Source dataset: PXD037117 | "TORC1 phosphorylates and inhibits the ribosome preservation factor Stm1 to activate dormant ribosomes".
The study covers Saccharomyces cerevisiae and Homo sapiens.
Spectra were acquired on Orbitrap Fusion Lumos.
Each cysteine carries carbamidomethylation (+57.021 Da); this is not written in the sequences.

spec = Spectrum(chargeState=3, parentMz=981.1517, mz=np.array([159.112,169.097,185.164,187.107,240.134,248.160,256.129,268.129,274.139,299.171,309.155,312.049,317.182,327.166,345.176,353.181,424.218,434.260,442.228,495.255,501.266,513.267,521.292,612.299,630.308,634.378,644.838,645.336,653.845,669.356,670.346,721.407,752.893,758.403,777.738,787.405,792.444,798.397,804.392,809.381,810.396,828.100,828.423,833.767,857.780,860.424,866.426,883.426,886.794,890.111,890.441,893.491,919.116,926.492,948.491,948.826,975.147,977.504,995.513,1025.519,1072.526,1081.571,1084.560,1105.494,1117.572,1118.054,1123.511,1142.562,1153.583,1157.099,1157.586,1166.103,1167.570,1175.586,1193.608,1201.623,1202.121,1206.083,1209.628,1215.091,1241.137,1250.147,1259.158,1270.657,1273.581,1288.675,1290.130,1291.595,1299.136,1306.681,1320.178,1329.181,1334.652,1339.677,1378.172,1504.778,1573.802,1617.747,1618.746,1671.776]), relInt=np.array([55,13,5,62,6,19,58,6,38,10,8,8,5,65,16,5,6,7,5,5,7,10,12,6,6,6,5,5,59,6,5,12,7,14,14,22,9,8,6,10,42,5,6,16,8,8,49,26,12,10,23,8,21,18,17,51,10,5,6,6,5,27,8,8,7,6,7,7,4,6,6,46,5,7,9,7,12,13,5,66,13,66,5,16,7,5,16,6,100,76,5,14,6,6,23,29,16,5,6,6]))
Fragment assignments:
m/z 248.160: y2
m/z 434.260: y4
m/z 521.292: y5
m/z 634.378: y6
m/z 721.407: y7
m/z 792.444: y8
m/z 893.491: y9
m/z 1081.571: y11
m/z 1209.628: y12
m/z 1306.681: y13
m/z 653.845: y13++
m/z 1504.778: y15
m/z 752.893: y15++
m/z 1671.776: y16
m/z 1072.526: y20++
m/z 1215.091: y23++
m/z 1299.136: y25++
m/z 1334.652: y26++
m/z 890.111: y26+++
m/z 1378.172: y27++
m/z 919.116: y27+++
m/z 187.107: b2
m/z 274.139: b3
m/z 345.176: b4
m/z 442.228: b5
m/z 513.267: b6
m/z 798.397: b9
m/z 1142.562: b12
m/z 1270.657: b13
m/z 1288.675: y13-H2O
m/z 644.838: y13-H2O++
m/z 645.336: y13-NH3++
m/z 1573.802: y16-H3PO4
m/z 787.405: y16-H3PO4++
m/z 1117.572: y22-H3PO4++
m/z 1166.103: y23-H3PO4++
m/z 1206.083: y23-H2O++
m/z 1201.623: y24-H3PO4++
m/z 1250.147: y25-H3PO4++
m/z 1290.130: y25-H2O++
m/z 1329.181: y27-H3PO4++
m/z 169.097: b2-H2O
m/z 256.129: b3-H2O
m/z 327.166: b4-H2O
m/z 424.218: b5-H2O
m/z 495.255: b6-H2O
m/z 995.513: b11-H2O
m/z 1339.677: b14-H3PO4
m/z 670.346: b14-H3PO4++
m/z 1617.747: b16-H2O
m/z 1618.746: b16-NH3
m/z 809.381: b16-H2O++
m/z 159.112: a2
m/z 317.182: a4
m/z 948.491: p-H3PO4+++
m/z 975.147: p-H2O+++
m/z 240.134: internal-APA
m/z 353.181: internal-PAPS
m/z 501.266: internal-PSTSK
m/z 612.299: internal-PTPQTS
m/z 630.308: internal-PSTSKE
m/z 890.441: y26+++ iso1
m/z 948.826: p-H3PO4+++ iso1
m/z 1202.121: y24-H3PO4++ iso1
Peptide candidates:
- SVSAPAPSTSKEKS[Phospho]PTPQTSTASLSSVTK - 98%
Modifications: phosphorylation on S14; Precursor mass error: +0.1 ppm; Explained intensity: 77%